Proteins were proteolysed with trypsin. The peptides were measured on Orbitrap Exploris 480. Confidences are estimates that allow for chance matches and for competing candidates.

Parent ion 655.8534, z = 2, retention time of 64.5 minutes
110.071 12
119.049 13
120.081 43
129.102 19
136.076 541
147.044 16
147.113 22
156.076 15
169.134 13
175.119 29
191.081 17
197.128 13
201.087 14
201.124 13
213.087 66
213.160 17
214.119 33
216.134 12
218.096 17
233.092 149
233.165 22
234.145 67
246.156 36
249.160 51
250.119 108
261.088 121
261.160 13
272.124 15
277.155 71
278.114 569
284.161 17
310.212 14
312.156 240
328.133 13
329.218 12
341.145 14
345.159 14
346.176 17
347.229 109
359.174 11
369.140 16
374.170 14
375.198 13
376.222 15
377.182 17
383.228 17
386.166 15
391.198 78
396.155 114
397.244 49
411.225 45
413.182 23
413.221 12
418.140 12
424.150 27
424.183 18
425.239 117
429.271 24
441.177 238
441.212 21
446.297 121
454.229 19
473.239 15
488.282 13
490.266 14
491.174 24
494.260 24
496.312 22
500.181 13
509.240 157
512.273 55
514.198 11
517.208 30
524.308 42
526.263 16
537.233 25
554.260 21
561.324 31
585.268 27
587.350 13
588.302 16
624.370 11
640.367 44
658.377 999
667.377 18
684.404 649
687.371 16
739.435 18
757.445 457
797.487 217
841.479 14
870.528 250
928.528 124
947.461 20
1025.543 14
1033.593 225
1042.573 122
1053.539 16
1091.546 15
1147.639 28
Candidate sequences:
* YNYLVPDVLSK	0.99
Modifications: none
Theoretical neutral mass: 1309.6918 Da
Matched intensity: 66%
Backbone bonds with an ion: 10 of 10
Specificity: one end was not made by the enzyme
Peak labels: y1-H2O = 129.102, immonium Y = 136.076, y1 = 147.113, internal-VP-CO = 169.134, internal-VP = 197.128, internal-LS = 201.124, internal-PD = 213.087, internal-LV = 213.160, y2-H2O = 216.134, y2 = 234.145, internal-YL-CO = 249.160, a2 = 250.119, b2-NH3 = 261.088, internal-YL = 277.155, b2 = 278.114, internal-LVP = 310.212, internal-VPD = 312.156, y3-H2O = 329.218, y3 = 347.229, internal-YLV = 376.222, internal-NYL = 391.198, internal-VPDV = 411.225, a3 = 413.182, b3-NH3 = 424.150, internal-LVPD = 425.239, y4-NH3 = 429.271, b3 = 441.177, y4 = 446.297, internal-NYLV = 490.266, internal-PDVLS = 512.273, a4 = 526.263, b4-NH3 = 537.233, b4 = 554.260, y5 = 561.324, y6-H2O = 640.367, y6 = 658.377, y7-H2O = 739.435, y7 = 757.445, y8 = 870.528, y9 = 1033.593, y10 = 1147.639